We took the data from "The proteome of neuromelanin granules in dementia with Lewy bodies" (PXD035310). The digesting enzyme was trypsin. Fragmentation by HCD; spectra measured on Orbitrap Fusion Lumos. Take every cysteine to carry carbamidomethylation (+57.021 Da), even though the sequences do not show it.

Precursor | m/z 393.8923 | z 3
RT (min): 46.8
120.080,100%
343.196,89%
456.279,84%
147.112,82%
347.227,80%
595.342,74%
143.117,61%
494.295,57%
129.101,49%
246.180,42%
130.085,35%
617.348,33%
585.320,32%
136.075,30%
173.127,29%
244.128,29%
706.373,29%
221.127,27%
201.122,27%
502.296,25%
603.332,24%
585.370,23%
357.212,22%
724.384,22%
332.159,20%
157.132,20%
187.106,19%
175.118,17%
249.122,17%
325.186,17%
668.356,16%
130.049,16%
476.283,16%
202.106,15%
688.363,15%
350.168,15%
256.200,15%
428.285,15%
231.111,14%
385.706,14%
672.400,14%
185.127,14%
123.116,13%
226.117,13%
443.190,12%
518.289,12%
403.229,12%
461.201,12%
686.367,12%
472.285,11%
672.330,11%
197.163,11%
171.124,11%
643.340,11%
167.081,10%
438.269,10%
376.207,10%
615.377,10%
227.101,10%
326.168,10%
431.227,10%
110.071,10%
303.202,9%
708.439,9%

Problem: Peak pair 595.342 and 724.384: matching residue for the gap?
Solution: Delta = 129.042; match: glutamate (E) (residue mass 129.043).

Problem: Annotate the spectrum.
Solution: {"147.112": "y1", "246.180": "y2", "347.227": "y3", "494.295": "y4", "595.342": "y5", "724.384": "y6", "244.128": "b2", "343.196": "b3", "456.279": "b4", "585.320": "b5", "686.367": "b6", "129.101": "y1-H2O", "130.085": "y1-NH3", "476.283": "y4-H2O", "706.373": "y6-H2O", "226.117": "b2-H2O", "227.101": "b2-NH3", "325.186": "b3-H2O", "326.168": "b3-NH3", "438.269": "b4-H2O", "668.356": "b6-H2O", "428.285": "a4", "173.127": "int(TV-CO)", "201.122": "int(TV)", "221.127": "int(TF-CO)", "231.111": "int(TF-H2O)", "249.122": "int(TF)", "332.159": "int(TFT-H2O)", "350.168": "int(TFT)", "120.080": "immonium F"}

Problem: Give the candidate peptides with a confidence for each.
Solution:
1. KDVLETFTVK [0.99]

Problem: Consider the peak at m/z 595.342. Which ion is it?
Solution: The signal at m/z 595.342 is annotated y5: the last 5 residues (TFTVK), charge 1+.